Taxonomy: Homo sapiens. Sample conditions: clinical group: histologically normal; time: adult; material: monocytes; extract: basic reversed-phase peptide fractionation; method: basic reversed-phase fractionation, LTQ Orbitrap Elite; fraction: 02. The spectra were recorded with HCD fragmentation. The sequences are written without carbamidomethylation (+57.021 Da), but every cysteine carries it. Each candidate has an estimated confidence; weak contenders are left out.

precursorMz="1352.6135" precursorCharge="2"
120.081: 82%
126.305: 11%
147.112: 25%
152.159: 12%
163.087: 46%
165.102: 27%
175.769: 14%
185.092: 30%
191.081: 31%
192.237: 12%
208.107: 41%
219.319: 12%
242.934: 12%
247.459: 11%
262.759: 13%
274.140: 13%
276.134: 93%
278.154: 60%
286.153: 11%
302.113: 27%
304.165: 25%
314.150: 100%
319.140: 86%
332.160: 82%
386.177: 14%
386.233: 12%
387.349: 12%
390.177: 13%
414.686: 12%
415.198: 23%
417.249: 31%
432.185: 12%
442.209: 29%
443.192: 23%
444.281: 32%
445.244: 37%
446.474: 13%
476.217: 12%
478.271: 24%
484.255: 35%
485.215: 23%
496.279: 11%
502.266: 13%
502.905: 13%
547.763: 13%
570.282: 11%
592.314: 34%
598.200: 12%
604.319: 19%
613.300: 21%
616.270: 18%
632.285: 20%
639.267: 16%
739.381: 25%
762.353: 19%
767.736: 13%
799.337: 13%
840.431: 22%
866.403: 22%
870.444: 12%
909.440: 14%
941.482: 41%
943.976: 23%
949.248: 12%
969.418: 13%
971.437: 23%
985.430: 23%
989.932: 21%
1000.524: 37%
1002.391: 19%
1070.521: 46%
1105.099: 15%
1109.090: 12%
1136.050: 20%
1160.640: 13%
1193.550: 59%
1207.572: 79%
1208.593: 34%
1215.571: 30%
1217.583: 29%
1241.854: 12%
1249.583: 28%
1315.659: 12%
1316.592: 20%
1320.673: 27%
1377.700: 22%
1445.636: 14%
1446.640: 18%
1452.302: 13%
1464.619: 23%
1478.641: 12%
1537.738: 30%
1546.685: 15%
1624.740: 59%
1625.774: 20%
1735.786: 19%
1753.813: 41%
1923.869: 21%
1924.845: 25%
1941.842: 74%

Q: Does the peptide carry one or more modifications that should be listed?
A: Yes, record carbamylation on the N-terminus.

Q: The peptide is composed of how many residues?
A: The peptide has 23 residues.

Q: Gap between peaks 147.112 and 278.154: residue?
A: The gap comes to 131.042. The residue that fits is methionine (M), residue mass 131.040.

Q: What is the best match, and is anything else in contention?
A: (carb)-FQPSFLGMESCGIHETTFNSIMK
Confidence: 99%
Lower-ranked matches: none close

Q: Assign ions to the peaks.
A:
120.081	F immonium
147.112	y1
163.087	a1
185.092	internal PS
191.081	b1
278.154	y2
302.113	b2-NH3
314.150	internal PSF-H2O
319.140	b2
332.160	internal PSF
445.244	internal PSFL
478.271	y4
485.215	b4-H2O
502.266	internal PSFLG
592.314	y5
632.285	b5-H2O
739.381	y6
840.431	y7
941.482	y8
971.437	y17^2
1070.521	y9
1193.550	y21^2
1207.572	y10
1320.673	y11
1377.700	y12
1537.738	y13
1624.740	y14
1735.786	y15-H2O
1753.813	y15
1923.869	y17-H2O
1924.845	y17-NH3
1941.842	y17

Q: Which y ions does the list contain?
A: y1, y2, y4, y5, y6, y7, y8, y9, y10, y11, y12, y13, y14, y15, y17 and y21.

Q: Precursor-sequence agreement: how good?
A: The m/z calculates to 1352.6138, so the error is -0.3 ppm.